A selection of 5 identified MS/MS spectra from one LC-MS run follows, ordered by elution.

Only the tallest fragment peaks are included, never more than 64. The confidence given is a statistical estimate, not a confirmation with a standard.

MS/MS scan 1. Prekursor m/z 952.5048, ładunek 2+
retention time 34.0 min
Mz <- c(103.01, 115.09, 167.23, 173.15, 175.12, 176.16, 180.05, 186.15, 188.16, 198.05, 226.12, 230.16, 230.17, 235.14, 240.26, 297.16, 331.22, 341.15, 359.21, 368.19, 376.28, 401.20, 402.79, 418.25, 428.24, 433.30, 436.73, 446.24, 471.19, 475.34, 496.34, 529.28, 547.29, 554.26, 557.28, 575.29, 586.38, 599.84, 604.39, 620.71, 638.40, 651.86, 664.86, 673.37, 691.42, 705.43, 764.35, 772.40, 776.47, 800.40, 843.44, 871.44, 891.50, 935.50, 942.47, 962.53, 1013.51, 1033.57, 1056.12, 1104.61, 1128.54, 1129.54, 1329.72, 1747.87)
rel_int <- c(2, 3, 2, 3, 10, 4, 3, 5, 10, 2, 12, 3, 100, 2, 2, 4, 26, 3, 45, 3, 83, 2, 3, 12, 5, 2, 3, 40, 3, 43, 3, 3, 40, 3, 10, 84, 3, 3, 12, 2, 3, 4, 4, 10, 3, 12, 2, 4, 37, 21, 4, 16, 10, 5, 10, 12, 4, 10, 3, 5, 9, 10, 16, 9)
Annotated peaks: y1+ +K(tmt) (376.28) | y2+ +V (475.34) | y3+ +E (604.39) | y4+ +T (705.43) | y5+ +A (776.47) | y6+ +D (891.50) | y7+ +A (962.53) | y8+ +A (1033.57) | y9+ +A (1104.61) | y11+ +PQ (1329.72) | b1+ +(tmt)-E (359.21) | b2+ +S (446.24) | b3+ +E (575.29) | b5+ +PQ (800.40) | b6+ +A (871.44) | b7+ +A (942.47) | b8+ +A (1013.51) | b9+ +D (1128.54) | y3-H2O+ (586.38) | b2-H2O+ (428.24) | b3-H2O+ (557.28) | a1+ (331.22) | a2+ (418.25) | a3+ (547.29) | a5+ (772.40) | a6+ (843.44) | internal-PQ (226.12) | internal-PQA (297.16) | internal-PQAA (368.19) | internal-ATEV (401.20) | internal-PQAAAD (554.26) | whole tag (230.17) | b9+ 13C (1129.54)
Suggested sequence: (tmt)-ESEPQAAADATEVK(tmt) (confidence 0.99)
Calculated monoisotopic mass: 1902.9940 Da | Matched intensity: 85%

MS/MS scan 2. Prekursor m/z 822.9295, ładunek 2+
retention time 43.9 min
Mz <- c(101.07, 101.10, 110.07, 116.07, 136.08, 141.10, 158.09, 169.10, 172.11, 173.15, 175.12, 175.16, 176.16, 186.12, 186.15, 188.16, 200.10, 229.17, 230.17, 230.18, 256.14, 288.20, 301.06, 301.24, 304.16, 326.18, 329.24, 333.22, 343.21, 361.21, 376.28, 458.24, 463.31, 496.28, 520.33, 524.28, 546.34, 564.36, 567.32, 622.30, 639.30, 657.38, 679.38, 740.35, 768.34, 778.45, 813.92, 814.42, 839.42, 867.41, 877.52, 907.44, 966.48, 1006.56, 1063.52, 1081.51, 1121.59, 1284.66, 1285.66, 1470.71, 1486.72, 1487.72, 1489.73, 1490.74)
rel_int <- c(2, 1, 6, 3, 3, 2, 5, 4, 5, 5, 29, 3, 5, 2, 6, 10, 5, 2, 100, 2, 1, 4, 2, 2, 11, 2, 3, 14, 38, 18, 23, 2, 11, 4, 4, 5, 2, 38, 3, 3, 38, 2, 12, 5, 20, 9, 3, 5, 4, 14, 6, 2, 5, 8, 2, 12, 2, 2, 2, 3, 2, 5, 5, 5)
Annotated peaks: y1+ +K(tmt) (376.28) | y2+ +S (463.31) | y3+ +T (564.36) | y4+ +D (679.38) | y5+ +V (778.45) | y6+ +V (877.52) | y7+ +E (1006.56) | y8+ +D (1121.59) | y9+ +Y (1284.66) | b1+ +(tmt)-M (361.21) | b2+ +Y (524.28) | b3+ +D (639.30) | b4+ +E (768.34) | b5+ +V (867.41) | b6+ +V (966.48) | b7+ +D (1081.51) | y3-H2O+ (546.34) | a1+ (333.22) | a2+ (496.28) | a4+ (740.35) | a5+ (839.42) | prec-H2O++ (813.92) | prec-NH3++ (814.42) | immonium Y (136.08) | whole tag (230.17) | y9+ 13C (1285.66)
Suggested sequence: (tmt)-MYDEVVDTSK(tmt) (confidence 0.99)
Calculated monoisotopic mass: 1643.8482 Da | Matched intensity: 65%

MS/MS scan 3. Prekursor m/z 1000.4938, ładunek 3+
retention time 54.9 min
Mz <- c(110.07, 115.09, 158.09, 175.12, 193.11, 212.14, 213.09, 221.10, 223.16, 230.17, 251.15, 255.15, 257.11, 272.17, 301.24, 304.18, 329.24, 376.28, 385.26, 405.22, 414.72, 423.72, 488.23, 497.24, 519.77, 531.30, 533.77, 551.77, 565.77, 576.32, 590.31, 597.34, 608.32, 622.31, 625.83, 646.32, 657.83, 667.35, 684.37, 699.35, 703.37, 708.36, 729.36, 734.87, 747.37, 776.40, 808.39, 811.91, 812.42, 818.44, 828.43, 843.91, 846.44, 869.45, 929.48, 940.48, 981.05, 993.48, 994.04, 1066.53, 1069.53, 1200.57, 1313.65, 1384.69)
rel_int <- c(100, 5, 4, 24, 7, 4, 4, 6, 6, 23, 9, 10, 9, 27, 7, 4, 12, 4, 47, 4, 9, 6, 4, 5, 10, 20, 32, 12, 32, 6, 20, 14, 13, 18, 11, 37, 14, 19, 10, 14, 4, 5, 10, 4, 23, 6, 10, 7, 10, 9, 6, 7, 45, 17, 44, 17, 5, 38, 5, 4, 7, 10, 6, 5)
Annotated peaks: y1+ +R (175.12) | y2+ +P (272.17) | y3+ +L (385.26) | y5+ +PD (597.34) | y6+ +S (684.37) | y8+ +GQ (869.45) | y9+ +A (940.48) | y10+ +E (1069.53) | y11+ +M (1200.57) | y12+ +L (1313.65) | y13+ +A (1384.69) | b1+ +(tmt)-V (329.24) | b3+ +SD (531.30) | b4+ +D (646.32) | b5+ +T (747.37) | b6+ +V (846.44) | b7+ +M(ox) (993.48) | b8++ +H (565.77) | b9++ +L (622.31) | b10++ +A (657.83) | b11++ +T (708.36) | b13++ +AE (808.39) | b14++ +A (843.91) | y1-NH3+ (158.09) | y2-NH3+ (255.15) | b5-H2O+ (729.36) | b6-H2O+ (828.43) | b7-CH4SO+ (929.48) | b8-CH4SO+ (1066.53) | b11-H2O++ (699.35) | b12-H2O++ (734.87) | a1+ (301.24) | a6+ (818.44) | internal-PD (213.09) | internal-HL-CO (223.16) | internal-HL (251.15) | immonium H (110.07) | whole tag (230.17)
Suggested sequence: (tmt)-VSDDTVM(ox)HLATAEALMEAGQSPDLPR (confidence 0.99)
Calculated monoisotopic mass: 2998.4579 Da | Matched intensity: 76%

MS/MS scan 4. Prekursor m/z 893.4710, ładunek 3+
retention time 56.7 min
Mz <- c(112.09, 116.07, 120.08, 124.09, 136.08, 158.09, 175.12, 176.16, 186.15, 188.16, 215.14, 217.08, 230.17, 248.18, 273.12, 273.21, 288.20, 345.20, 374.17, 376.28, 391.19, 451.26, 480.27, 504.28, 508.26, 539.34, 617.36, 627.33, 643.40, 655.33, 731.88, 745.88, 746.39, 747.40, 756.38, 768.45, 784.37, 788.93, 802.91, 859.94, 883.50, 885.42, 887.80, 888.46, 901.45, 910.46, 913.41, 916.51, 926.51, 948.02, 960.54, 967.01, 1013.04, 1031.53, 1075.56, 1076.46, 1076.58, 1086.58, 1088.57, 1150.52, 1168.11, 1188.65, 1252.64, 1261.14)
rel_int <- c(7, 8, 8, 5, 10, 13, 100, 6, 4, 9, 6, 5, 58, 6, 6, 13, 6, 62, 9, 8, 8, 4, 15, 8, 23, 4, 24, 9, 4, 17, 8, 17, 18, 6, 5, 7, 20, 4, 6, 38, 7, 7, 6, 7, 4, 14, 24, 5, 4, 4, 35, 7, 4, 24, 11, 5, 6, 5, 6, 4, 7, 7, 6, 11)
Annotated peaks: y1+ +R (175.12) | y3+ +TD (391.19) | y4+ +I (504.28) | y5+ +I (617.36) | y8+ +TIE (960.54) | y9+ +D (1075.56) | y10+ +I (1188.65) | y13++ +YGK(tmt) (883.50) | y14++ +E (948.02) | b1+ +(tmt)-D (345.20) | b2+ +Y (508.26) | b3+ +F (655.33) | b4+ +E (784.37) | b5+ +E (913.41) | b8++ +YGK(tmt) (745.88) | b10++ +ID (859.94) | b11++ +T (910.46) | b12++ +I (967.01) | b13++ +E (1031.53) | b17++ (1252.64) | y1-NH3+ (158.09) | y2-NH3+ (273.12) | y3-NH3+ (374.17) | b11-H2O++ (901.45) | a2+ (480.27) | a3+ (627.33) | a4+ (756.38) | a5+ (885.42) | prec-NH3+++ (887.80) | internal-TI (215.14) | internal-DT (217.08) | internal-GK(tmt)ID (643.40) | immonium R-NH3 (112.09) | immonium F (120.08) | immonium Y (136.08) | whole tag (230.17) | b8++ 13C (746.39)
Suggested sequence: (tmt)-DYFEEYGK(tmt)IDTIEIITDR (confidence 0.99)
Calculated monoisotopic mass: 2677.3893 Da | Matched intensity: 79%

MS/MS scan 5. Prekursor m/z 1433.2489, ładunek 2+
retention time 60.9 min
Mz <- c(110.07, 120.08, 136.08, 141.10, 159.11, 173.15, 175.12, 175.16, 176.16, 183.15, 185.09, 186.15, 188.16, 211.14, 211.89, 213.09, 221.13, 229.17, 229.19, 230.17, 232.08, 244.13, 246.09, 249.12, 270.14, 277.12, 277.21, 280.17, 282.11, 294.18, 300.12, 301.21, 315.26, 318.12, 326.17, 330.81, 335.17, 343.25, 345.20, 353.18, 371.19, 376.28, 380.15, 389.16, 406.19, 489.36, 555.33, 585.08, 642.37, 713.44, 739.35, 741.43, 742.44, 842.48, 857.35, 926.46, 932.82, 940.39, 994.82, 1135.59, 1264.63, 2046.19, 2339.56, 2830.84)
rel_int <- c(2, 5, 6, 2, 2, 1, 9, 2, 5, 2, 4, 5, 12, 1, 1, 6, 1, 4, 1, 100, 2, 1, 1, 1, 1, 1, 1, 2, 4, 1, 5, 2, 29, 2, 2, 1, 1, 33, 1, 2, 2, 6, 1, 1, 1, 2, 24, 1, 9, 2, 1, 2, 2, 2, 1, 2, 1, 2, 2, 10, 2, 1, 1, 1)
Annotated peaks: y1+ +R (175.12) | y3+ +AC(cam) (406.19) | y6+ +GIY (739.35) | y10+ (1135.59) | y11+ +E (1264.63) | b1+ +(tmt)-L (343.25) | b3+ +PD (555.33) | b4+ +S (642.37) | b5+ +V (741.43) | b6+ +T (842.48) | y2-NH3+ (318.12) | y3-NH3+ (389.16) | a1+ (315.26) | a5+ (713.44) | internal-SVG (244.13) | internal-PDS-H2O (282.11) | internal-PDS (300.12) | internal-EGAL (371.19) | immonium F (120.08) | immonium Y (136.08) | whole tag (230.17)
Suggested sequence: (tmt)-LPDSVTFEEGALIEPLSVGIYAC(cam)R (confidence 0.90)
Calculated monoisotopic mass: 2864.4833 Da | Matched intensity: 72%

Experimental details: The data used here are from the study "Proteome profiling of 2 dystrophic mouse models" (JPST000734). Biological source: Mus musculus. Sample details: strain: C57BL/6 background; material: tibialis anterior muscle; health: mixed: healthy and Duchenne muscular dystrophy models; time: 16 weeks of age; multiplexed genotypes: wild type, mdx, mdx52 (3 mice each); fraction: IEF fraction 16. The sample was digested using trypsin. How were the spectra acquired? On Q Exactive, using HCD.